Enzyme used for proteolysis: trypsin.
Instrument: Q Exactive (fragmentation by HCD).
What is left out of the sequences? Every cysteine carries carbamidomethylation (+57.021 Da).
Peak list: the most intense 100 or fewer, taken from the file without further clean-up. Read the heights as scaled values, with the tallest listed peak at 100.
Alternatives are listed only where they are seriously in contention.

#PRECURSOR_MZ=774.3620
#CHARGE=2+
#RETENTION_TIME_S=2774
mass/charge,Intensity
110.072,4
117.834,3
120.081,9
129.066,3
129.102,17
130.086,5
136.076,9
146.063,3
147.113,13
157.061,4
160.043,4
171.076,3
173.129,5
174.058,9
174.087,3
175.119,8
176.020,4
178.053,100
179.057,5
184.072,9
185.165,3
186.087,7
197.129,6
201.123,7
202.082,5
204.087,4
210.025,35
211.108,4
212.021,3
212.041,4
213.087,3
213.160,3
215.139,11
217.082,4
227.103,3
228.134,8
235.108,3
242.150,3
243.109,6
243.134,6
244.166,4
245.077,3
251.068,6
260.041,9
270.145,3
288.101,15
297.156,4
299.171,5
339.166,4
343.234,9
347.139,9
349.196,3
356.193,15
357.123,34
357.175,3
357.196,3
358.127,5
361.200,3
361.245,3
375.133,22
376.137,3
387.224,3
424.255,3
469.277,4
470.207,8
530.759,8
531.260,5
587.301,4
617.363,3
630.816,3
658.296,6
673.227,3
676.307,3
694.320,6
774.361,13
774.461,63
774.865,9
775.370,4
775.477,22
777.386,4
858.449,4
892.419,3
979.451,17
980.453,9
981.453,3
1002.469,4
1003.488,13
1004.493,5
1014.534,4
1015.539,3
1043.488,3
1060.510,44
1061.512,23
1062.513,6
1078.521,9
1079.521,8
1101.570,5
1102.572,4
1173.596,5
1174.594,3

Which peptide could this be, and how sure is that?
(ac)-MNSIGPECNDLKK
Estimated probability: 99%

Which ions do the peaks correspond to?
1060.51 y9, 357.12 b3-H2O, 1061.51 y9 isotope, 375.13 b3, 129.10 y1-H2O, 288.10 b2, 1003.49 y8, 147.11 y1, 774.36 precursor++, 174.06 b1, 347.14 a3, 774.87 precursor++ isotope, 470.21 b4-H2O, 530.76 y9++, 1062.51 y9 2nd isotope, 1004.49 y8 isotope, 531.26 y9++ isotope, 130.09 y1-NH3, 358.13 b3-H2O isotope, 1173.60 y10, 777.39 y6, 587.30 y10++, 775.37 precursor++ 2nd isotope, 1043.49 y9-NH3, 146.06 a1, 376.14 b3 isotope, 617.36 y5, 1174.59 y10 isotope, 630.82 y11++

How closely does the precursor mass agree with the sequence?
The calculated m/z comes out at 774.3633, for an error of -1.6 ppm.

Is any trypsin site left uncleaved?
n = 1; after K12.

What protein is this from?
TP53-regulated inhibitor of apoptosis 1 (PLOB_00009232, A0ABN8QQZ8), residues 1 to 13.